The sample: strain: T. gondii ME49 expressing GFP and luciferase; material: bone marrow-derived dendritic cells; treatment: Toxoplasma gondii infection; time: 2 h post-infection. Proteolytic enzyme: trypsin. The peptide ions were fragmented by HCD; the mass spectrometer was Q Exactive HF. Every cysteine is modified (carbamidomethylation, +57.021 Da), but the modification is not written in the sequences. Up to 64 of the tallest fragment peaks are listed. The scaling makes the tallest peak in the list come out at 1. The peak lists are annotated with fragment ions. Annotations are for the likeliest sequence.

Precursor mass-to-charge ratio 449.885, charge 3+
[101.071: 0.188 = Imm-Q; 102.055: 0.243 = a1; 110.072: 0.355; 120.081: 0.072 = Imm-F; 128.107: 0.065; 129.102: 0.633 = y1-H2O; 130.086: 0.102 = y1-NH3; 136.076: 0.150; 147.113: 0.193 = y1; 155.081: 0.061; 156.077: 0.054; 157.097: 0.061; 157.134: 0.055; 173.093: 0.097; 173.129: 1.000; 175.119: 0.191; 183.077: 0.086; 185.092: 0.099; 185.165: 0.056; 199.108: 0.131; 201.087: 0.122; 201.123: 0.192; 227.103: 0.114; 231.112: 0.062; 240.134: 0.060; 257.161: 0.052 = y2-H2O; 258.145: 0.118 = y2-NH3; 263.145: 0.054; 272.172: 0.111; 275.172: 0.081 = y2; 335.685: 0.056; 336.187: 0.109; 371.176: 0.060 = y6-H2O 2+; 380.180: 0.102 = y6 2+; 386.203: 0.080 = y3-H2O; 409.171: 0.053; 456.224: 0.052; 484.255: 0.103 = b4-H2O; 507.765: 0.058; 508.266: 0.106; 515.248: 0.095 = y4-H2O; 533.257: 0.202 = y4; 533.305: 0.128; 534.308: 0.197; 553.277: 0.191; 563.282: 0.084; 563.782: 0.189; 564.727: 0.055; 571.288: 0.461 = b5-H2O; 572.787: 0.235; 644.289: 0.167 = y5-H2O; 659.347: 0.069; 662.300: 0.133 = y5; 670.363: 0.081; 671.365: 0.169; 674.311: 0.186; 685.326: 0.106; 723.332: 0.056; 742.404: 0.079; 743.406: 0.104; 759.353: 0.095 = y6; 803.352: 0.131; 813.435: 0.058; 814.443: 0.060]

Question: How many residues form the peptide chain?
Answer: A total of 11 residues.

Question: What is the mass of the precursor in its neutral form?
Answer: 1346.633 Da, calculated as (m/z − 1.00728) × 3.

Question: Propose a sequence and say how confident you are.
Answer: EFKPSPEEEQK [near certain]

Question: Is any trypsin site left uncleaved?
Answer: Missed cleavages: none.